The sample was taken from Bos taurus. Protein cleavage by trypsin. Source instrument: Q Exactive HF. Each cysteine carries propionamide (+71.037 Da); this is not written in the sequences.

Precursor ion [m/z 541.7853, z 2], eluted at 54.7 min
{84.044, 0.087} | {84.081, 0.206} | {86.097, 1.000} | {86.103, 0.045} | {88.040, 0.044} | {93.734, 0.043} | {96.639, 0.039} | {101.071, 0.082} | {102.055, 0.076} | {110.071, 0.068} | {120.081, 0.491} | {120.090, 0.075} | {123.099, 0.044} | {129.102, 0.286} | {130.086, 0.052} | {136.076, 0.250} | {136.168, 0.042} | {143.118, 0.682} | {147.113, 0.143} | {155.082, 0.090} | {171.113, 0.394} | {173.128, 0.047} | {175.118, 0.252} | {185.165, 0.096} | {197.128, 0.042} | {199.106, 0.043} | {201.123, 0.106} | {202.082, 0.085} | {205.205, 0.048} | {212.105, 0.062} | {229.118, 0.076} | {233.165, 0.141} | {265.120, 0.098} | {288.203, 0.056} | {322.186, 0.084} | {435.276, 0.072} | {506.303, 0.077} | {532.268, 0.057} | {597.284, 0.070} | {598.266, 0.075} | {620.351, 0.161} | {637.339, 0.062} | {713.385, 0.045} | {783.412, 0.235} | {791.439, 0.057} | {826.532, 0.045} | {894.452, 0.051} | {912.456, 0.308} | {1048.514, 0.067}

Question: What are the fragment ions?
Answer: 175.12 (y1 +R); 322.19 (y2 +F); 435.28 (y3 +L); 506.30 (y4 +A); 620.35 (y5 +N); 783.41 (y6 +Y); 912.46 (y7 +E); 171.11 (b2 +AV); 894.45 (y7-H2O); 143.12 (a2); 201.12 (int(VE-CO)); 229.12 (int(VE)); 84.04 (E-H2O immonium); 86.10 (L/I immonium); 102.06 (E immonium); 120.08 (F immonium); 136.08 (Y immonium)

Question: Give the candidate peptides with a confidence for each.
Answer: AVEYNALFR (0.99)

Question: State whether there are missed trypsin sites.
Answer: None were missed.

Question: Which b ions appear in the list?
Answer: b2.